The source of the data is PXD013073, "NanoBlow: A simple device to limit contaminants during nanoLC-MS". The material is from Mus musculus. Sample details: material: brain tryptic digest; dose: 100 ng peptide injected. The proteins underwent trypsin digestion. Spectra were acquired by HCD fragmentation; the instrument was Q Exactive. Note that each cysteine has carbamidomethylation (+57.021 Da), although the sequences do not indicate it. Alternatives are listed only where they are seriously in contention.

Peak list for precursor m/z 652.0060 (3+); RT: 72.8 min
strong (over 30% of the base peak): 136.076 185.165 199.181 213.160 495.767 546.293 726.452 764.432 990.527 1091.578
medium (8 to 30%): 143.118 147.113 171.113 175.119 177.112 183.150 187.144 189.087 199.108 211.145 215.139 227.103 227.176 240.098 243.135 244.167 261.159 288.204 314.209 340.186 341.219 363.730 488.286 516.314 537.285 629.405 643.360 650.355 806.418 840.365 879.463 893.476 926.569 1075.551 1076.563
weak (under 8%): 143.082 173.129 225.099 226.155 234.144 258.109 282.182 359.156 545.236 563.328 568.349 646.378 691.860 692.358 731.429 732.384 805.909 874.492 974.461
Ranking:
  STCTINYSTSLPLAQGIK (90%)
PTMs: only the fixed ones; Molecular formula: C84H140N22O29S; Theoretical neutral mass: 1952.9877 Da; Intensity explained: 21%; Cleavages seen: 7 of 17; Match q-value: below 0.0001; Protein match: Alpha-aminoadipic semialdehyde dehydrogenase (Aldh7a1, Q9DBF1); Stretches of unproven order: S1-T2, C3-Y7, S8-T9, S10-L11, A14-I17
Interpreted peaks: 147.11 = y1; 516.31 = y5; 629.41 = y6; 726.45 = y7; 363.73 = y7++; 926.57 = y9; 189.09 = b2; 840.37 = b7; 545.24 = b5-H2O; 282.18 = int(PLA); 136.08 = imm Y